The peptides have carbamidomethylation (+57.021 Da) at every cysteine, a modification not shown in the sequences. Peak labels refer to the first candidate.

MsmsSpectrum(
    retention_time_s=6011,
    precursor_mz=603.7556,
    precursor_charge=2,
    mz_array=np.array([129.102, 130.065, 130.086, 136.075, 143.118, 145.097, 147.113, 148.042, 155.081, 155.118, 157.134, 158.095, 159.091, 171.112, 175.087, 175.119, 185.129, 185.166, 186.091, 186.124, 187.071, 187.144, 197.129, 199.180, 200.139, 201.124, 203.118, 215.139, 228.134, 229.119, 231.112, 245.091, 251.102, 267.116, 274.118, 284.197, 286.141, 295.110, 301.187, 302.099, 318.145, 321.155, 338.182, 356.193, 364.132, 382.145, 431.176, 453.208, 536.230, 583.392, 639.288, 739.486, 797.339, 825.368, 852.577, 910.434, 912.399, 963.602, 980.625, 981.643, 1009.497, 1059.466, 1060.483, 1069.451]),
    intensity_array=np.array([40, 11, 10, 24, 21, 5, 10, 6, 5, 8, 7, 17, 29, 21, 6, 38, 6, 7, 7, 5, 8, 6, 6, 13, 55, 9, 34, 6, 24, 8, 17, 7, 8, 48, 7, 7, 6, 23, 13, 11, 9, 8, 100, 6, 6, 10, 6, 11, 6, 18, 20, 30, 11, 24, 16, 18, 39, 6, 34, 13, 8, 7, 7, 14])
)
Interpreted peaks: 136.08 (Imm-Y); 158.10 (y_1-NH3+); 159.09 (Imm-W); 175.12 (y_1+); 231.11 (b_2-CH4SO+); 267.12 (a_2+); 295.11 (b_2+); 318.15 (b_3-CH4SO+); 321.16 (y_2-NH3+); 338.18 (y_2+); 364.13 (b_3-H2O+); 382.15 (b_3+); 453.21 (y_3+); 639.29 (y_4+); 825.37 (y_5+); 912.40 (y_6+); 1059.47 (y_7+)
Best hit: M[+15.9949]FSWWDYR
Probability: 0.99
Modified residues: oxidation on M1; Chemical formula: C58H71N13O14S; Theoretical neutral mass: 1205.4964 Da; Precursor error: +0.2 ppm; Backbone bonds with an ion: 7 of 7; Source protein: Exodeoxyribonuclease III (Xth) (xthA2, Q1LP51); Residues: 205-212; Measured neutral mass: 1205.497 Da; Order taken from the database: none

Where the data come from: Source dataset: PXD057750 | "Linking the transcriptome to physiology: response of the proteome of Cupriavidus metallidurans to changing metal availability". The sample was prepared from Cupriavidus metallidurans CH34. Sample details: medium: Tris-buffered mineral salt medium with sodium gluconate. The digest was prepared with trypsin. Tandem mass spectra were obtained on Orbitrap Exploris 480 by means of HCD fragmentation.